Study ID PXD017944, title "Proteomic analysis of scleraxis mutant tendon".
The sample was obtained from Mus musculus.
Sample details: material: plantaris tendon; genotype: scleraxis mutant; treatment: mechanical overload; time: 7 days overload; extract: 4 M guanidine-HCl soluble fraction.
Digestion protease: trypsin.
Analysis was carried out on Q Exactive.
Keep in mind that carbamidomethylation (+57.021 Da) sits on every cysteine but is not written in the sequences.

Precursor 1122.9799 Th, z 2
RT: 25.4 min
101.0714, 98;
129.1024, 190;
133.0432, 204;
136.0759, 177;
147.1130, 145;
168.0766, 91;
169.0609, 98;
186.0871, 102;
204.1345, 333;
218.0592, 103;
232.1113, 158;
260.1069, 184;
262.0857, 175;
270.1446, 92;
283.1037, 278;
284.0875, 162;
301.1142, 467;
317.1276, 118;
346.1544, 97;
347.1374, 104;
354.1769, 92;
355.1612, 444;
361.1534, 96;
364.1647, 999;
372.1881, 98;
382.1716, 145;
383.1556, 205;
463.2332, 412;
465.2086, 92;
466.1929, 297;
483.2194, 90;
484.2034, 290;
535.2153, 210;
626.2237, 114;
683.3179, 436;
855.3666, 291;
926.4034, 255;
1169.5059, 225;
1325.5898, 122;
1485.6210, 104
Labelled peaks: y1 +K at 147.11, y2 +G at 204.13, y3 +C at 364.16, y4 +V at 463.23, y6 +GY at 683.32, y8 +GD at 855.37, y9 +A at 926.40, y11 +GW at 1169.51, y13 +GV at 1325.59, y14 +C at 1485.62, b2 +QG at 186.09, b3 +D at 301.11, y1-H2O at 129.10, y3-H2O at 346.15, y3-NH3 at 347.14, b2-H2O at 168.08, b2-NH3 at 169.06, b3-H2O at 283.10, b3-NH3 at 284.09, b4-H2O at 382.17, b4-NH3 at 383.16, b5-H2O at 483.22, b5-NH3 at 484.20, a1 at 101.07, int CG at 218.06, int CV-CO at 232.11, int CV at 260.11, int TC at 262.09, int VCG at 317.13, int VTC at 361.15, immonium C(cam) at 133.04, immonium Y at 136.08
Best match: QGDVTCVCGVGWAGDGYVCGK 99%
Elemental formula: C93H141N27O32S3
Error: +2.4 ppm
Bonds covered: 12 of 20
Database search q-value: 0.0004
Organism: Mus musculus
Precursor neutral mass: 2243.945 Da
Stretches of unproven order: Q1-G2, V4-V7, G9-V10, G11-W12, G14-D15, G16-Y17